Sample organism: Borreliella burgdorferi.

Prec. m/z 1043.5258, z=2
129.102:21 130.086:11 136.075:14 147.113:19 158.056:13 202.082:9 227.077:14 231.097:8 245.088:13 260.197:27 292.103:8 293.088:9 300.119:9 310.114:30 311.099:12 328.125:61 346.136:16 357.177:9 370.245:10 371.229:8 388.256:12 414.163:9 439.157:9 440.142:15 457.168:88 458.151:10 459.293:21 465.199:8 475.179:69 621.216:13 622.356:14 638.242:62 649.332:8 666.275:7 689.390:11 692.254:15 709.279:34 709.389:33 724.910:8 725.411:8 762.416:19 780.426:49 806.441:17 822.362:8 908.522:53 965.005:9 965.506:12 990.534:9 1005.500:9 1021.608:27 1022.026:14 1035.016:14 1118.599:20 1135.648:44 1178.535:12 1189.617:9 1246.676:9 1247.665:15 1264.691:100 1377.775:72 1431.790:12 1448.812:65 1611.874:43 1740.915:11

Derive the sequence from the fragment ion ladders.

The precursor is at m/z 1043.5258, its charge is 2+, and its neutral mass is 2085.037 Da.

The y series goes from the C-terminus, and its starting value is water plus a proton (19.018):
y1 147.113: +128.095 = K
y2 260.197: +113.084 = L/I
y3 388.256: +128.059 = Q
y4 459.293: +71.037 = A
y5 622.356: +163.063 = Y
y6 709.389: +87.033 = S
y7 780.426: +71.037 = A
y8 908.522: +128.096 = K
y9 1021.608: +113.086 = L/I
y10 1135.648: +114.040 = N
y11 1264.691: +129.043 = E
y12 1377.775: +113.084 = L/I
y13 1448.812: +71.037 = A
y14 1611.874: +163.062 = Y
y15 1740.915: +129.041 = E
From the final y ion to the whole peptide (MH+): 345.13 = a stretch of undetermined residues

The steps fix {345.13}EYALENLKASYAQLK, where a mass stands for residues that they leave open. L stands for leucine or isoleucine, which have the same mass.

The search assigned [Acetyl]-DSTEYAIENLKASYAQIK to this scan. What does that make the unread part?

- [Acetyl]-DST: calculated 345.117, observed 345.13
Calculated mass 2085.027 Da; observed 2085.037 Da.

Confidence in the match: 99%
Peak annotations:
y1-H2O	129.102
y1-NH3	130.086
imm. Y	136.075
y1	147.113
internal TE	231.097
y2	260.197
internal IEN	357.177
y3-H2O	370.245
y3-NH3	371.229
y3	388.256
y4	459.293
internal TEYA	465.199
y5	622.356
y12++	689.390
y6	709.389
y13++	724.910
y13++ 13C	725.411
y7-H2O	762.416
y7	780.426
y14++	806.441
y8	908.522
y17++	965.005
y17++ 13C	965.506
y9	1021.608
precursor-NH3++	1035.016
y10	1135.648
y11-H2O	1246.676
y11-NH3	1247.665
y11	1264.691
y12	1377.775
y13-NH3	1431.790
y13	1448.812
y14	1611.874
y15	1740.915